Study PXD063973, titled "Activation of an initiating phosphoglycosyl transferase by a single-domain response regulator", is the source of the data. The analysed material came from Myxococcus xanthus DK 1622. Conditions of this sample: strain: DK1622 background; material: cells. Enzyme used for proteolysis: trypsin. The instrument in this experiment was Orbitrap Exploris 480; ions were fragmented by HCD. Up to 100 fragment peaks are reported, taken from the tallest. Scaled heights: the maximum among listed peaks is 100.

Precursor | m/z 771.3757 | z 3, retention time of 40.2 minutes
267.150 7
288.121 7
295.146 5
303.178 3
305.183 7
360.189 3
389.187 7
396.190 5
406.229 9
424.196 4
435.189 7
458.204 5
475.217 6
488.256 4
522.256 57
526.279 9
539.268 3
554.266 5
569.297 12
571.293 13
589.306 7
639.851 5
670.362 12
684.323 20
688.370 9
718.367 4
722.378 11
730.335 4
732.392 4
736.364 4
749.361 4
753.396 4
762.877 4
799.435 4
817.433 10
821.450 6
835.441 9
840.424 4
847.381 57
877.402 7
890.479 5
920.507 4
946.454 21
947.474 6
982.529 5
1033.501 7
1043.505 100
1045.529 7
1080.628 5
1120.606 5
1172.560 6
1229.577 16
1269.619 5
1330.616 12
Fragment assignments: y3 +SAK at 305.183; y4 +T at 406.229; y5 +Y at 569.297; y6 +D at 684.323; y7 +Y at 847.381; y7²⁺ at 424.196; y8 +V at 946.454; y9 +P at 1043.505; y9²⁺ at 522.256; y10 +E at 1172.560; y11 +G at 1229.577; y12 +T at 1330.616; b5 at 488.256; b6 +T at 589.306; b7 +V at 688.370; b8 +F at 835.441; b12 at 1269.619; y13-H2O²⁺ at 730.335; b6-H2O at 571.293; b7-H2O at 670.362; b8-H2O at 817.433; FF-CO internal at 267.150; TGE internal at 288.121; FF internal at 295.146; GSML internal at 389.187; FFT internal at 396.190; FTGE internal at 435.189; PVYD internal at 475.217
Likeliest peptide: VGSMLTVFFTGEPVYDYTSAK (firm, 99%)
Mods: none
Chemical formula: C107H158N22O33S
Precursor error: -1.3 ppm
Intensity explained: 76%
Bonds covered: 14 of 20
Source protein: Glutamate-1-semialdehyde 2,1-aminomutase (hemL, Q1DFA7)
Residues: 353-373
Protein's organism: Myxococcus xanthus